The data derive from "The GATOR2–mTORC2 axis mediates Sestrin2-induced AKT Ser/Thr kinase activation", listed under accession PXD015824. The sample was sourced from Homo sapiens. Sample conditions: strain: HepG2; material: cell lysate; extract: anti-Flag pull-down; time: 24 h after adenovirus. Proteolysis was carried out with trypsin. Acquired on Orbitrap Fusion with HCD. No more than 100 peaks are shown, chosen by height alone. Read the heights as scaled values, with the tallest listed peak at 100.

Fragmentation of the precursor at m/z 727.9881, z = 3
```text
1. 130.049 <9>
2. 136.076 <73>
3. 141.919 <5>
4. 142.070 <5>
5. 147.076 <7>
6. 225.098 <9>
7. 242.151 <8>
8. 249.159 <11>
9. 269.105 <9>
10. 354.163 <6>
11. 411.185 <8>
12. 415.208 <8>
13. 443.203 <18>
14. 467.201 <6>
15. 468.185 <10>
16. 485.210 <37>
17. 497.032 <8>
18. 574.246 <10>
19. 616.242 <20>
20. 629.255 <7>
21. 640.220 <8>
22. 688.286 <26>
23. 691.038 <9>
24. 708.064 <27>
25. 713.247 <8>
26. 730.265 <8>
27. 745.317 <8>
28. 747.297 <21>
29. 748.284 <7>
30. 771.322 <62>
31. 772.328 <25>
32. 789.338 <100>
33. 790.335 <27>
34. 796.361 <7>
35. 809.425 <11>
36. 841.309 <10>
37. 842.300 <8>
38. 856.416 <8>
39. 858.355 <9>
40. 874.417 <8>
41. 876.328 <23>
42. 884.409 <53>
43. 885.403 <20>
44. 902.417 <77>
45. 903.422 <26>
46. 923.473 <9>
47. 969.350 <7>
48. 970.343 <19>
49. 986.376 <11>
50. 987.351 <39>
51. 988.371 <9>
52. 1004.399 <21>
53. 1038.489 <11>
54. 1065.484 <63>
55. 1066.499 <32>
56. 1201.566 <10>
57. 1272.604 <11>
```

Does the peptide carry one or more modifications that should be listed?
No, none to report.

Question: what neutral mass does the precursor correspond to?
2180.942 Da, i.e. (m/z − 1.00728) × 3.

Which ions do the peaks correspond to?
147.076 [y1]; 485.210 [y4]; 616.242 [y5]; 747.297 [y6]; 876.328 [y7]; 1004.399 [y8]; 443.203 [b4]; 574.246 [b5]; 688.286 [b6]; 789.338 [b7]; 902.417 [b8]; 1065.484 [b9]; 130.049 [y1-NH3]; 467.201 [y4-H2O]; 468.185 [y4-NH3]; 730.265 [y6-NH3]; 986.376 [y8-H2O]; 987.351 [y8-NH3]; 796.361 [y13-NH3^2]; 771.322 [b7-H2O]; 884.409 [b8-H2O]; 415.208 [a4]; 874.417 [a8]; 225.098 [internal HS]; 242.151 [internal LQ]; 269.105 [internal HM]; 136.076 [imm(Y)]; 772.328 [b7-H2O iso1]; 790.335 [b7 iso1]; 903.422 [b8 iso1]

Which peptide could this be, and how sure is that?
AAYHMNTIYLQEMMHSNQ, 99%

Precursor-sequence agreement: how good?
Calculated m/z: 727.9887; error: -0.8 ppm.

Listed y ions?
y1, y4, y5, y6, y7 and y8.